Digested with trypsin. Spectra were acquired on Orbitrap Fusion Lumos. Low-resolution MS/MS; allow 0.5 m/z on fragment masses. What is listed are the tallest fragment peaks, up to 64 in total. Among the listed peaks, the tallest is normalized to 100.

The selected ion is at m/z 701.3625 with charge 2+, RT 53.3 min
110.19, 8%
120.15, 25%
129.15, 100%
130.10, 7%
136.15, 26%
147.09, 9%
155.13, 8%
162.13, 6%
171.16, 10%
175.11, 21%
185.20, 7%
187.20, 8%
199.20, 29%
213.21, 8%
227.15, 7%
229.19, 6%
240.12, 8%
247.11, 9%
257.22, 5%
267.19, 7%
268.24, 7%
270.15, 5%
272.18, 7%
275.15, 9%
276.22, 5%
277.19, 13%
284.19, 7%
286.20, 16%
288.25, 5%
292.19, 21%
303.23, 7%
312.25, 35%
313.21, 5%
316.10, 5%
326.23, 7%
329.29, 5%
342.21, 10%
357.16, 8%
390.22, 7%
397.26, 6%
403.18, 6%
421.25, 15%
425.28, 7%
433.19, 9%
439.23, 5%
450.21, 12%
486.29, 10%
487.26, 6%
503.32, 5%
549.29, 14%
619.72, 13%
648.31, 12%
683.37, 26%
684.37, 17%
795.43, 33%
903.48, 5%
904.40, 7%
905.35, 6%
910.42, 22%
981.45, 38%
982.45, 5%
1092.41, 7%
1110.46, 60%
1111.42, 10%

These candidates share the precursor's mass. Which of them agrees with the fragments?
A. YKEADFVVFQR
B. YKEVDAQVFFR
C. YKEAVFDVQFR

Candidate A. Matched b and y ions per candidate: 12 for A, 6 for B and 9 for C.

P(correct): 99%
Peak identities: 175.11: y1, 303.23: y2, 450.21: y3, 549.29: y4, 648.31: y5, 795.43: y6, 910.42: y7, 981.45: y8, 1110.46: y9, 619.72: y10^2, 292.19: b2, 421.25: b3, 286.20: y2-NH3, 433.19: y3-NH3, 275.15: b2-NH3, 403.18: b3-H2O, 120.15: immonium F, 982.45: y8+i, 1111.42: y9+i